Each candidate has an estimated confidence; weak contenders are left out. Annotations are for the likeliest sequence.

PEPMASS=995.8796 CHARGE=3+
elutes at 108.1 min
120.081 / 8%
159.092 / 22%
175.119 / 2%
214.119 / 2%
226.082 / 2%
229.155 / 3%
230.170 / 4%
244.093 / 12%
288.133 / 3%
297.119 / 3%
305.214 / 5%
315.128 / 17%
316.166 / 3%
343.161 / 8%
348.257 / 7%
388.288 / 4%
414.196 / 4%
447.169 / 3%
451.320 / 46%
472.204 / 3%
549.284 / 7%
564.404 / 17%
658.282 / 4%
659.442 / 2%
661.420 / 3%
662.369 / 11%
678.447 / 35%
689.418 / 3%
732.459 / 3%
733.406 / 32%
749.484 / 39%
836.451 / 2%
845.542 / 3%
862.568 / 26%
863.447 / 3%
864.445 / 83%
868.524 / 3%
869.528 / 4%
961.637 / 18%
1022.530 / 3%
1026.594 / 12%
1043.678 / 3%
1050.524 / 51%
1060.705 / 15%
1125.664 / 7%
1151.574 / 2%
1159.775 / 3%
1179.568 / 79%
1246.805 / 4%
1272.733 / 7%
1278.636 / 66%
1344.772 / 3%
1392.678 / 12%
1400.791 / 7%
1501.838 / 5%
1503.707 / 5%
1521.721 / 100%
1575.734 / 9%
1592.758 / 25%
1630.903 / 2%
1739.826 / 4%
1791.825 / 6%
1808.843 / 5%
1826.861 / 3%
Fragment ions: 1521.72 [b10], 864.45 [b5], 1179.57 [b7], 1278.64 [b8], 1050.52 [b6], 451.32 [y1], 749.48 [y4], 678.45 [y3], 733.41 [b4], 862.57 [y5], 1592.76 [b11], 159.09 [imm W], 961.64 [y6], 564.40 [y2], 315.13 [internal-NEA], 1060.71 [y7], 244.09 [internal-NE], 1392.68 [b9], 662.37 [b3], 1575.73 [b11-17], 343.16 [internal-EVN], 120.08 [imm F], 549.28 [b2], 1503.71 [b10-18], 1808.84 [b13-18], 305.21 [cleaved tag], 414.20 [internal-VNEA], 1246.81 [y9], 1739.83 [b12], 845.54 [y5-17], 472.20 [internal-EVNE], 732.46 [y4-17], 661.42 [y3-17], 1826.86 [b13], 1022.53 [a6], 1043.68 [y7-17], 1159.78 [y8], 447.17 [internal-MWE], 297.12 [internal-NEA-18], 836.45 [a5], 214.12 [internal-VN], 1151.57 [a7], 226.08 [internal-NE-18]
Sequence: [+304.2071]-EDIAMWEVNEAFSVVVLANIK[+304.2071] (99%)
Modifications: a TMTpro tag on the N-terminus and a TMTpro tag on K21
Chemical formula: C124[13C]14H219N27[15N]4O39S
Calculated mass: 2984.6178 Da
Share of listed intensity explained: 90%
Protein match: Acetyl-CoA acetyltransferase, mitochondrial (Acat1, P17764)
Protein positions: 342-362
Species: Rattus norvegicus
Precursor neutral mass: 2984.617 Da
Stretches of unproven order: E1-D2

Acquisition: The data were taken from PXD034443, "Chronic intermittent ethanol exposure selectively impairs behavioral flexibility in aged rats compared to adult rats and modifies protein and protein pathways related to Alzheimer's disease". The sample was taken from Rattus norvegicus. The sample: material: hippocampus; time: young adult (8 weeks old at start); tmt mix: ethanol gavage and water gavage rats; fraction: 7. Protein digestion was performed with trypsin. The experiment used Q Exactive HF as its mass spectrometer.